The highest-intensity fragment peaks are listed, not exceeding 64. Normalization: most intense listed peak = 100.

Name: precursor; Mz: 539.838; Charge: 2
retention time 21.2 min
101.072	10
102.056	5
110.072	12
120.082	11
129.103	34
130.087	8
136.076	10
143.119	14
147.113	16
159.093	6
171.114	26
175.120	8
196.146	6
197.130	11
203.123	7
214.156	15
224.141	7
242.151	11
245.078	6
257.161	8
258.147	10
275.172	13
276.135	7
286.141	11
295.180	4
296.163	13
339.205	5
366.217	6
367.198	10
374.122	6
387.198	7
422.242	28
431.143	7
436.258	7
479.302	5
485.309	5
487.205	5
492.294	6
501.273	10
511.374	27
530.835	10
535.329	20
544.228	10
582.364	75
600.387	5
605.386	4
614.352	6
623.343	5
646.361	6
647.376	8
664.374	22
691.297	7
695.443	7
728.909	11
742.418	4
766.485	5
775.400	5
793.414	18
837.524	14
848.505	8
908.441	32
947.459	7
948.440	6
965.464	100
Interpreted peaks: 147.113 y1 | 485.309 y4 | 582.364 y5 | 695.443 y6 | 766.485 y7 | 837.524 y8 | 242.151 b2 | 129.103 y1-H2O | 130.087 y1-NH3 | 224.141 b2-H2O | 295.180 b3-H2O | 296.163 b3-NH3 | 366.217 b4-H2O | 367.198 b4-NH3 | 479.302 b5-H2O | 101.072 a1 | 214.156 a2 | 530.835 precursor-H2O++ | 339.205 int(PQL) | 436.258 int(IPPQ)
Possible peptides:
1. QLAAIPPQLK [very likely, 85%]
2. QLAAIPPLQK [long shot, 10%]
The peaks leave doubt about the order of one residue pair.
Modifications: none | Theoretical neutral mass: 1077.6546 Da | Intensity explained: 33% | Cleavages seen: 6 of 9 | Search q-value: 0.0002 | Protein match: Bacterial extracellular solute-binding protein (DEACI_3300, A0A8S0X0J7) | Organism: Acididesulfobacillus acetoxydans | Precursor neutral mass: 1077.661 Da | Residues the ladder does not order: Q1-L2, P7-L9
Further peaks fit a co-eluting peptide: LGDEELFQK [z=2] - 171.114 b2 | 275.172 y2 | 286.141 b3 | 422.242 y3 | 535.329 y4 | 544.228 b5 | 664.374 y5 | 793.414 y6 | 908.441 y7 | 965.464 y8

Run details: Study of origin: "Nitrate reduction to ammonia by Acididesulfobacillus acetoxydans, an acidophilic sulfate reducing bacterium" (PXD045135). Origin (species): Acididesulfobacillus acetoxydans. Experimental condition: strain: DSM 29876; material: cells; medium: anoxic basal medium with glycerol and yeast extract; time: mid-exponential phase; treatment: nitrate as electron acceptor (20 mM nitrate). Cleaved with trypsin. Spectra were acquired by HCD fragmentation; the instrument was Orbitrap Exploris 480.